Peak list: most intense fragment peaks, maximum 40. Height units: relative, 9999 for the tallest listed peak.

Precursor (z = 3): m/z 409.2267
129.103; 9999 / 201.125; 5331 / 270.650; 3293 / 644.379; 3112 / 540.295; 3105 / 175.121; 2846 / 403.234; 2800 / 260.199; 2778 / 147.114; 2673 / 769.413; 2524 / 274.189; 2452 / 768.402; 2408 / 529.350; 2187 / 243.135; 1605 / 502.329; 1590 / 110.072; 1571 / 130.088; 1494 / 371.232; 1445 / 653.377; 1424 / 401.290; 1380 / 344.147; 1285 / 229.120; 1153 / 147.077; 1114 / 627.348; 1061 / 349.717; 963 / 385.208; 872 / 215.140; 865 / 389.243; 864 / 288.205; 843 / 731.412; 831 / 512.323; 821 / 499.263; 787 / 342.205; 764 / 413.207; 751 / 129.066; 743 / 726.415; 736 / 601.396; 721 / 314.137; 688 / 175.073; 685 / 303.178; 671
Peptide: TKDIDIHEVR 98%
Theoretical neutral mass: 1224.6463 Da; Precursor error: +9.8 ppm; Intensity explained: 30%; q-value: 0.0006; Protein: Heterogeneous nuclear ribonucleoprotein U (HNRNPU, Q00839); Taxon: Homo sapiens
Labelled peaks: [(110.072, "imm H"), (175.121, "y1"), (270.650, "y4(2+)"), (274.189, "y2"), (342.205, "internal IDI"), (344.147, "internal DID"), (403.234, "y3"), (540.295, "y4"), (653.377, "y5"), (768.402, "y6")]

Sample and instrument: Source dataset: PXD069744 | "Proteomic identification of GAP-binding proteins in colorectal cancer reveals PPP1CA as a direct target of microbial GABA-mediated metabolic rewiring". The origin of the sample is Homo sapiens. The digest was prepared with trypsin. Measured on Orbitrap Fusion Lumos (HCD).